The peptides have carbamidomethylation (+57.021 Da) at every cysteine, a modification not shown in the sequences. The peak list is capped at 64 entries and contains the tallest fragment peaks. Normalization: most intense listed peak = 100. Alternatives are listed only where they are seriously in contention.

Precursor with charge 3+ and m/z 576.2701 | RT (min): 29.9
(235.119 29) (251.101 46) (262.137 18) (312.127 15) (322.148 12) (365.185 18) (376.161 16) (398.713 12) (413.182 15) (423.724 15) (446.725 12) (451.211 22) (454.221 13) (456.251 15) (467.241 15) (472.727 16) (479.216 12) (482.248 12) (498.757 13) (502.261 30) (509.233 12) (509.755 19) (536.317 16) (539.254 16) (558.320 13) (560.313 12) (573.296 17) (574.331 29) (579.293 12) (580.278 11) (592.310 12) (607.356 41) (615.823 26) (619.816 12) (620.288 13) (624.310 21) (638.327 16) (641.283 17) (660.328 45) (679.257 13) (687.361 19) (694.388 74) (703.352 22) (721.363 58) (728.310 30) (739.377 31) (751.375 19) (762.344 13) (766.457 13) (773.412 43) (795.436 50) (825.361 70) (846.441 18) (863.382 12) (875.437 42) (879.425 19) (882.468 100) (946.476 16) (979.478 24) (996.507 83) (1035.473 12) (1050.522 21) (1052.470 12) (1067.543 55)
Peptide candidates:
1) SHSIGGVTYPSYTDDK [99%]
Chemical formula: C75H111N19O28; Theoretical neutral mass: 1725.7846 Da; Precursor error: +2.2 ppm; Matched intensity: 18%; Cleavages seen: 8 of 15; Order not shown by the fragments: S1-S3, I4-G6, Y12-D14, D15-K16
Fragment assignments: 825.361 y7; 721.363 b8-H2O; 739.377 b8; 728.310 y6; 262.137 y2; 641.283 y5; 539.254 b6; 638.327 b7; 413.182 y7 2+; 312.127 b3

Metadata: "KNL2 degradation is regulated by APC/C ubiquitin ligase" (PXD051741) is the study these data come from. Source organism: Arabidopsis thaliana. Sample details: extract: IgG bead affinity purification, in-gel tryptic digest. Cleavage enzyme: trypsin. Mass spectrometer: maXis.